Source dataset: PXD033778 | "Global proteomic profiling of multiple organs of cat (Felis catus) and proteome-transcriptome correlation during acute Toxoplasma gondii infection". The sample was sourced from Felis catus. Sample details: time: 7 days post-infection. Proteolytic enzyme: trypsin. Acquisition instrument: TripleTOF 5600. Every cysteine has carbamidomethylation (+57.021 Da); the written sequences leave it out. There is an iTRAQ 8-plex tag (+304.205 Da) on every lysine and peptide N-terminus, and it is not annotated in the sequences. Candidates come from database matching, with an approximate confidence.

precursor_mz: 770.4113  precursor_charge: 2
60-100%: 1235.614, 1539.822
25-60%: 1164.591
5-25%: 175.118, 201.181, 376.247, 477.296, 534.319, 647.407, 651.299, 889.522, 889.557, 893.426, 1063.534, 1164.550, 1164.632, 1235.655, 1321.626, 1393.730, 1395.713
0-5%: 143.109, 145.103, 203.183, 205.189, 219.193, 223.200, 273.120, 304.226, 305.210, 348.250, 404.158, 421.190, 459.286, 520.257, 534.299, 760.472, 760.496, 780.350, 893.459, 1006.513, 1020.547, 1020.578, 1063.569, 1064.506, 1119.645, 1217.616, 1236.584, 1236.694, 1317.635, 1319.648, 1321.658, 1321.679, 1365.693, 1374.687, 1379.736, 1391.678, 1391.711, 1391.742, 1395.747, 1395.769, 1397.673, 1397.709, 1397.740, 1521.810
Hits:
- ATGIIEMVMDR [99%]
Theoretical neutral mass: 1538.8103 Da | Precursor mass error: -1.5 ppm | Intensity explained: 54% | Protein match: Myomesin 2 (MYOM2, A0ABI7VVK2) | Protein positions: 1110-1120 | Organism: Felis catus | Residues the ladder does not order: M9-D10
Assigned peaks: 175.118 y(1), 421.190 y(3), 520.257 y(4), 651.299 y(5), 780.350 y(6), 893.426 y(7), 1006.513 y(8), 1063.534 y(9), 1164.591 y(10), 376.247 b(1), 477.296 b(2), 534.319 b(3), 647.407 b(4), 760.496 b(5), 889.522 b(6), 1020.578 b(7), 1119.645 b(8), 1365.693 b(10), 273.120 y(2)-17, 404.158 y(3)-17, 459.286 b(2)-18, 348.250 a(1), 1539.822 precursor